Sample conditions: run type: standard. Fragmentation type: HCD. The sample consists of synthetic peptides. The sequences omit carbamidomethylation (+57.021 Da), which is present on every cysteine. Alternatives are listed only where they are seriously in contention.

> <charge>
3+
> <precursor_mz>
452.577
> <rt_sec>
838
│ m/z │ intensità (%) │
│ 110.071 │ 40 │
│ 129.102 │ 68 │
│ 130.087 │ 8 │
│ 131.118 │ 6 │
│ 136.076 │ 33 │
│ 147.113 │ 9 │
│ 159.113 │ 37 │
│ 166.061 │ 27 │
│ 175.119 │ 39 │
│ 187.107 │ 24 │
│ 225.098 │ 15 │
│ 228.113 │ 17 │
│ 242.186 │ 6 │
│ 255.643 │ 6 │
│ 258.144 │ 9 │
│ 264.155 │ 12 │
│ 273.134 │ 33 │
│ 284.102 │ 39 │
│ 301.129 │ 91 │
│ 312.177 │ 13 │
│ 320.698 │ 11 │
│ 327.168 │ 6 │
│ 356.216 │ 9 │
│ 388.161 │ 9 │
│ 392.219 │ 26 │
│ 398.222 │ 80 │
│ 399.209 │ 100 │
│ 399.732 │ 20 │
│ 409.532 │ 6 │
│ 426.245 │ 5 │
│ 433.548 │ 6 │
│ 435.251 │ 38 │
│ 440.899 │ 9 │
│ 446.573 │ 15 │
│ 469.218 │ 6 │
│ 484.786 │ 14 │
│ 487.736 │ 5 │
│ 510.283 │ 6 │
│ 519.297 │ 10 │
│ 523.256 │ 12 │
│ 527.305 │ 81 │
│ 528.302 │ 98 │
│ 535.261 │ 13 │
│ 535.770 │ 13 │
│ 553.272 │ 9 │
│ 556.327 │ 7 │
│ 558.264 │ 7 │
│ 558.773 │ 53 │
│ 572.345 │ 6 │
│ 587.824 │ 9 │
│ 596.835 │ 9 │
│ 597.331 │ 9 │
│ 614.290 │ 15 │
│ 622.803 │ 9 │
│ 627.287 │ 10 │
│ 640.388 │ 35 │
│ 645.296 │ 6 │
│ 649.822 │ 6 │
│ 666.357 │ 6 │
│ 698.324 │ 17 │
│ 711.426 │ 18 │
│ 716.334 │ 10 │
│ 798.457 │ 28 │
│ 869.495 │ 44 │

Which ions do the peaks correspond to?
y1: 175.12
y2: 312.18
y3: 399.21
y4: 527.31
y4 2+: 264.16
y5: 640.39
y5 2+: 320.70
y6: 711.43
y6 2+: 356.22
y7: 798.46
y7 2+: 399.73
y8: 869.50
y8 2+: 435.25
y9 2+: 484.79
y10 2+: 528.30
y11 2+: 596.84
y11 3+: 398.22
b2: 301.13
b3: 388.16
b5: 558.26
b6: 645.30
b7: 716.33
y4-NH3: 510.28
y4-NH3 2+: 255.64
y8-H2O 2+: 426.25
y10-H2O 2+: 519.30
y11-H2O 2+: 587.82
b4-H2O: 469.22
b6-H2O: 627.29
b7-H2O: 698.32
a2: 273.13
precursor-H2O 3+: 446.57
internal SV-CO: 159.11
internal SV: 187.11
internal HS: 225.10
internal LK: 242.19
internal SVA: 258.14
imm. H: 110.07
imm. Y: 136.08
y11 2+ isotope: 597.33

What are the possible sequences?
YHSVASALKSHR - 0.99